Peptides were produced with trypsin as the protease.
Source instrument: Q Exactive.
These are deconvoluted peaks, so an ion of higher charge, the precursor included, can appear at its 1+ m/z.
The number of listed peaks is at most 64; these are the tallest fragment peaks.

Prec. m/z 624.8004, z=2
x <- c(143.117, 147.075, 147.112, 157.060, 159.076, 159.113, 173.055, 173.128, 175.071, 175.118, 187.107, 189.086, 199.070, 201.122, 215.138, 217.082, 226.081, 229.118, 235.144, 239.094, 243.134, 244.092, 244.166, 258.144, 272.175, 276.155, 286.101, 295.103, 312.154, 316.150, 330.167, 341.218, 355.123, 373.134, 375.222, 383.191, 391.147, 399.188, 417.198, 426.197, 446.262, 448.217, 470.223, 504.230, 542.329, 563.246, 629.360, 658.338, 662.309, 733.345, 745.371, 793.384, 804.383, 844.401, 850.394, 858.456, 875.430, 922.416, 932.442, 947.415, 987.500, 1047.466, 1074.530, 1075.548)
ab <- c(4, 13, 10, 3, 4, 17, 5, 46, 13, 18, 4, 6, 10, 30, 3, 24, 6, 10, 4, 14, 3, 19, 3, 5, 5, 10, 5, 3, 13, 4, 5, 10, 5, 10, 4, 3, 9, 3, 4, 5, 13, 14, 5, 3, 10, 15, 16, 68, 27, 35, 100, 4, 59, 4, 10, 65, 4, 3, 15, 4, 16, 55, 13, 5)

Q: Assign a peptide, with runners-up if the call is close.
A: SSSELSPDAVEK - 99%

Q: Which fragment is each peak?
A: y1 at 147.112; y2 at 276.155; y3 at 375.222; y4 at 446.262; y6 at 658.338; y7 at 745.371; y8 at 858.456; y9 at 987.500; y10 at 1074.530; b2 at 175.071; b4 at 391.147; b5 at 504.230; y2-H2O at 258.144; b2-H2O at 157.060; b3-H2O at 244.092; b4-H2O at 373.134; a2 at 147.075; internal LS-CO at 173.128; internal SE-CO at 189.086; internal SE-H2O at 199.070; internal LS at 201.122; internal EL-CO at 215.138; internal SE at 217.082; internal VE at 229.118; internal EL at 243.134; internal SEL-H2O at 312.154; internal SEL at 330.167; internal PDAV at 383.191; internal SSEL at 417.198